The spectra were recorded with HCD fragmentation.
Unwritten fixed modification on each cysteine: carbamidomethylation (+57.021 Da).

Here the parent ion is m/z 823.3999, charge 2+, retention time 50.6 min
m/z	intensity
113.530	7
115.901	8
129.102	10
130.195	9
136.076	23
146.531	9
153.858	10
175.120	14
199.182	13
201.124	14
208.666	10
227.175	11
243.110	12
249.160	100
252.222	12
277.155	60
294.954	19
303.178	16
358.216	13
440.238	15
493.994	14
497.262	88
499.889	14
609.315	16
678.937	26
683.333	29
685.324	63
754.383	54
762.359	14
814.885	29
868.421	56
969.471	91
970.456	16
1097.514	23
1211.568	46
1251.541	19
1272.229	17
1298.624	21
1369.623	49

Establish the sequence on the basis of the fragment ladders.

The precursor is at m/z 823.3999, its charge is 2+, and its neutral mass is 1644.785 Da.

y ladder, starting at 19.018 for water plus a proton, read from the C-terminus:
y1 175.120: +156.102 = R
y2 303.178: +128.058 = Q
y3 440.238: +137.060 = H
y4 497.262: +57.024 = G
y5 683.333: +186.071 = W
y6 754.383: +71.050 = A
y7 868.421: +114.038 = N
y8 969.471: +101.050 = T
y9 1097.514: +128.043 = Q
y10 1211.568: +114.054 = N
y12 1369.623: +158.055 = a mass that would fit A + S, or G + T
Gap from the last y ion to MH+: 276.17 = a gap, left open

Sequence with mass gaps: <gap 276.17><gap 158.055>NQTNAWGHQR.

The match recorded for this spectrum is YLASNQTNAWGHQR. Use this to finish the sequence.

YL weighs 276.147, for the gap of 276.17.
AS weighs 158.069, for the gap of 158.055.
Total: 1644.776 Da calculated, 1644.785 Da from the precursor.

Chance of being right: 99%
Assigned peaks: 175.120 is y1 | 303.178 is y2 | 440.238 is y3 | 497.262 is y4 | 683.333 is y5 | 754.383 is y6 | 868.421 is y7 | 969.471 is y8 | 1097.514 is y9 | 1211.568 is y10 | 1298.624 is y11 | 1369.623 is y12 | 685.324 is y12^2 | 277.155 is b2 | 249.160 is a2 | 814.885 is parent-NH3^2 | 243.110 is NQ internal | 136.076 is imm Y